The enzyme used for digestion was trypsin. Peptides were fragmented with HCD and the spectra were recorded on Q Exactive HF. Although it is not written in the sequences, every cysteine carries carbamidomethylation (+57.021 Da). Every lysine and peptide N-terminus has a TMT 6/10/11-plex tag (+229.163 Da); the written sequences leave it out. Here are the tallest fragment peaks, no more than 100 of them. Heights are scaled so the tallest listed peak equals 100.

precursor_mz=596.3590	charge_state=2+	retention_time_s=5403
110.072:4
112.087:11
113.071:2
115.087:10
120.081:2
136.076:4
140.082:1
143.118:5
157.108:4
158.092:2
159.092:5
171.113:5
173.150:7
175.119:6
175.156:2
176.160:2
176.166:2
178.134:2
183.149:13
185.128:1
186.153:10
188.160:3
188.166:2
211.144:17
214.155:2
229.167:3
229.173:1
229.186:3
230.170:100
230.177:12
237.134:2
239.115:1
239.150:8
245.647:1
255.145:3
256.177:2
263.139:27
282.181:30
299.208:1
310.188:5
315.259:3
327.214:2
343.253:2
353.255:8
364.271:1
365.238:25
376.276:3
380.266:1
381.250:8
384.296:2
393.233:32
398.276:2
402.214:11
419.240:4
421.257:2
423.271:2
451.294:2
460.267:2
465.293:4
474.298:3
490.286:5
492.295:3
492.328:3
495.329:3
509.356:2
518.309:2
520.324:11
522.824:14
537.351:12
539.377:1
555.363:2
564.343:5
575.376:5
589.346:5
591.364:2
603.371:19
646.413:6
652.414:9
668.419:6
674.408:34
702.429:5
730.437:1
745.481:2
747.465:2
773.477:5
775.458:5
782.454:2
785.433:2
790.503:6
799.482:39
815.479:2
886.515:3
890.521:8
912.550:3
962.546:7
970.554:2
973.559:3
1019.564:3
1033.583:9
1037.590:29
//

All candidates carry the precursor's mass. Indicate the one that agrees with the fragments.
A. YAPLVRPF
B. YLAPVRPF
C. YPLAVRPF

Final answer: C, YPLAVRPF. Matched fragment ions of the b and y series: 8 for A, 8 for B and 12 for C.

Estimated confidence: 99%
Fragment ions:
imm(R-NH3) 112.087
imm(F) 120.081
imm(Y) 136.076
cleaved tag 230.170
y(2) 263.139
PLA internal 282.181
AVR internal 327.214
a(1) 365.238
PLAV internal 381.250
b(1) 393.233
y(3)-NH3 402.214
y(3) 419.240
b(6)++ 465.293
b(2) 490.286
y(4) 518.309
PLAVR internal 537.351
a(3) 575.376
y(5) 589.346
b(3) 603.371
a(4) 646.413
b(4) 674.408
y(6) 702.429
a(5) 745.481
b(5) 773.477
y(7)-NH3 782.454
y(7) 799.482
b(6)-NH3 912.550